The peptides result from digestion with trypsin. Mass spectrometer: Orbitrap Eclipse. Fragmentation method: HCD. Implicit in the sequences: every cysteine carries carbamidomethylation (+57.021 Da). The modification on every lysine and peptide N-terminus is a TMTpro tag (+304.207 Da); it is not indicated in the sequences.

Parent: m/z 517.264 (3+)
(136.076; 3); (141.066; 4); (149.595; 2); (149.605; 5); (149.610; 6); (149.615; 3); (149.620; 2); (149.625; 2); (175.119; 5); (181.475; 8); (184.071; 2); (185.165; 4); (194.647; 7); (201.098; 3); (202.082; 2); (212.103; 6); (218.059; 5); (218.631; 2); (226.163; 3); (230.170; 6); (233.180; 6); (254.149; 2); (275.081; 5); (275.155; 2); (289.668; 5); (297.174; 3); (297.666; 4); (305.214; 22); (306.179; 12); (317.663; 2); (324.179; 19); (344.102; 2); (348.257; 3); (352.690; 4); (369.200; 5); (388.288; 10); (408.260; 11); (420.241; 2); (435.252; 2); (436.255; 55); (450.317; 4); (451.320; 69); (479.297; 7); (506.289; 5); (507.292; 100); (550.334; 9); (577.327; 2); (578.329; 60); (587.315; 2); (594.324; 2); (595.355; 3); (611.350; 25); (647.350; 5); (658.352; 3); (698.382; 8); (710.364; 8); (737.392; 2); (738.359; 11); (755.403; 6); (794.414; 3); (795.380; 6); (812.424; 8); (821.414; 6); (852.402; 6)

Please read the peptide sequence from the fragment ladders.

The precursor ion at m/z 517.264 carries charge 3+, so its neutral mass is 1548.770 Da.

y series, reading in from the C-terminus, initial value water plus a proton (19.018):
y1 451.320: +432.302 = K(+304.21)
y2 611.350: +160.030 = C(+57.02)
y3 698.382: +87.032 = S
y4 755.403: +57.021 = G
y5 812.424: +57.021 = G
Subtracting the last y ion from MH+: 737.35 = a gap (residues unknown)

b series read N-terminus first; origin at a proton (1.007):
b1 436.255: +435.248 = M with the terminal +304.21
b2 507.292: +71.037 = A
b3 578.329: +71.037 = A
b4 738.359: +160.030 = C(+57.02)
b5 795.380: +57.021 = G
b6 852.402: +57.022 = G
(MH+ - H2O) less the final b ion: 679.36 = a gap (residues unknown)

Assigned peptide MAACGGSCK, theoretical mass 1548.771 Da.

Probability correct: 99%
What each peak is:
- y1 +K, 451.32
- y1++, 226.16
- y2 +C, 611.35
- y2++, 306.18
- y3 +S, 698.38
- y4 +G, 755.40
- y5 +G, 812.42
- b1 +M, 436.26
- b2 +A, 507.29
- b3 +A, 578.33
- b4 +C, 738.36
- b5 +G, 795.38
- b6 +G, 852.40
- y2-NH3, 594.32
- y2-NH3++, 297.67
- y4-H2O, 737.39
- y4-H2O++, 369.20
- y5-H2O, 794.41
- a1, 408.26
- a2, 479.30
- a3, 550.33
- a4, 710.36
- int(GGS-H2O), 184.07
- int(GGS), 202.08
- int(CG), 218.06
- int(CGG), 275.08
- intact tag, 305.21